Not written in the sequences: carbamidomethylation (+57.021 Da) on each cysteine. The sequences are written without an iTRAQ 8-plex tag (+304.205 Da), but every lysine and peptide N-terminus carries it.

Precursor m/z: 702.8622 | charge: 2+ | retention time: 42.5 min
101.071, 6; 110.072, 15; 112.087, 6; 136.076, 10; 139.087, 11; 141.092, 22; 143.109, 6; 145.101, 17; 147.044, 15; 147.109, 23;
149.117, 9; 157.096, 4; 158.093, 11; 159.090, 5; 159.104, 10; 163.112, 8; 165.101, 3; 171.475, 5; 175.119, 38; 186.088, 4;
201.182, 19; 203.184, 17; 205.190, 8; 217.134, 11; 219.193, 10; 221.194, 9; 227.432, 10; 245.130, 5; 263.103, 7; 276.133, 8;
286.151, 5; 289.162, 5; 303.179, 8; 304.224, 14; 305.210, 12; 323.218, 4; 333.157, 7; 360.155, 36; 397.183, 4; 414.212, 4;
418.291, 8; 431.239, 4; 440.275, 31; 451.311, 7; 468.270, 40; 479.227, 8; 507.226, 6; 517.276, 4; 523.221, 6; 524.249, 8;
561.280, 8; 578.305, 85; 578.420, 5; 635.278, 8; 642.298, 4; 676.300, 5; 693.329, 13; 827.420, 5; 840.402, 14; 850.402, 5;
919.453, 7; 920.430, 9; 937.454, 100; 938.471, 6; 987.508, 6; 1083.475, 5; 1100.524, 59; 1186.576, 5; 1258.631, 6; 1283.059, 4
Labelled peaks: 175.12 is y1, 303.18 is y3, 431.24 is y4, 578.31 is y5, 693.33 is y6, 840.40 is y7, 937.45 is y8, 468.27 is b1, 827.42 is b4, 158.09 is y1-NH3, 286.15 is y3-NH3, 414.21 is y4-NH3, 561.28 is y5-NH3, 676.30 is y6-NH3, 919.45 is y8-H2O, 920.43 is y8-NH3, 440.28 is a1, 186.09 is int(QG), 217.13 is int(PF-CO), 245.13 is int(PF), 263.10 is int(FD), 276.13 is int(FQ), 333.16 is int(FQG), 360.16 is int(PFD), 507.23 is int(PFDF), 101.07 is imm Q, 112.09 is imm R-NH3, 136.08 is imm Y
Peptide candidates:
1. YPFDFQGAR (99%)
Precursor error: -3.0 ppm; Matched intensity: 54%; Bonds covered: 7 of 8; Observed mass: 1403.710 Da; Order not fixed by the main ion series: G7-A8

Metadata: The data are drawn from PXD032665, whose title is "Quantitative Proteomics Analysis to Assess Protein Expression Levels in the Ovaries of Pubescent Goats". The sample was obtained from Capra hircus. Conditions of this sample: strain: Anhui white goat; material: ovary; itraq mix: prepubertal and pubertal ovaries. The protein sample was treated with trypsin for digestion. The instrument used was Q Exactive HF.